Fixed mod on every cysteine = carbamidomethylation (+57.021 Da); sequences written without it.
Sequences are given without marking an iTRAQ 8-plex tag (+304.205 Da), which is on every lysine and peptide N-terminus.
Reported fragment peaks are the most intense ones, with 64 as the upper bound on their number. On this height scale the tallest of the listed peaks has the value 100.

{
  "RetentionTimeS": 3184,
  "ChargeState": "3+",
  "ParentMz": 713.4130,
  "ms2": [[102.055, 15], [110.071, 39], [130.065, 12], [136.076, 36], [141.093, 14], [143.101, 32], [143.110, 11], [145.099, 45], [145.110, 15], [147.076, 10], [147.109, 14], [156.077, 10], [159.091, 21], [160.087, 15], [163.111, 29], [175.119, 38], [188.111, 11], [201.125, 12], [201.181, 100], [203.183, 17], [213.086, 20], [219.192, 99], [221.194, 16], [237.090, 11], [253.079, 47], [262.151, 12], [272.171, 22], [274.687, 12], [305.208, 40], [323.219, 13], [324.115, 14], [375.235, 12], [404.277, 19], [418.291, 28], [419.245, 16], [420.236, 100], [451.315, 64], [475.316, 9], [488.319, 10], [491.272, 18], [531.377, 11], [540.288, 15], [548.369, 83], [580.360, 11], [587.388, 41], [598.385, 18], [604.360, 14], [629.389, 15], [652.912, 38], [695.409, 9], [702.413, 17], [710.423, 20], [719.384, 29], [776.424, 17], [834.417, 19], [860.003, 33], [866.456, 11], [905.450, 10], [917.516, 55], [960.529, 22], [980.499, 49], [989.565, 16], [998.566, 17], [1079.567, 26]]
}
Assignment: N[Deamidated]ALDDAVKDVLLSR
Chance of being right: 99%
Competing matches: nothing close
Mass error: -1.5 ppm; Matched intensity: 26%; Residues the ladder does not order: V7-K8
What each peak is: 175.119 is y1, 262.151 is y2, 375.235 is y3, 488.319 is y4, 587.388 is y5, 702.413 is y6, 652.912 is y9++, 710.423 is y10++, 860.003 is y13++, 420.236 is b1, 491.272 is b2, 604.360 is b3, 719.384 is b4, 834.417 is b5, 905.450 is b6, 776.424 is b9++

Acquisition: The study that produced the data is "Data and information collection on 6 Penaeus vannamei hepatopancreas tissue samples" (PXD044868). Organism: Penaeus vannamei. Experimental condition: material: hepatopancreas; treatment: white spot syndrome virus infection; time: 12 h post infection. Cleavage enzyme: trypsin. What were the spectra measured on? Q Exactive HF.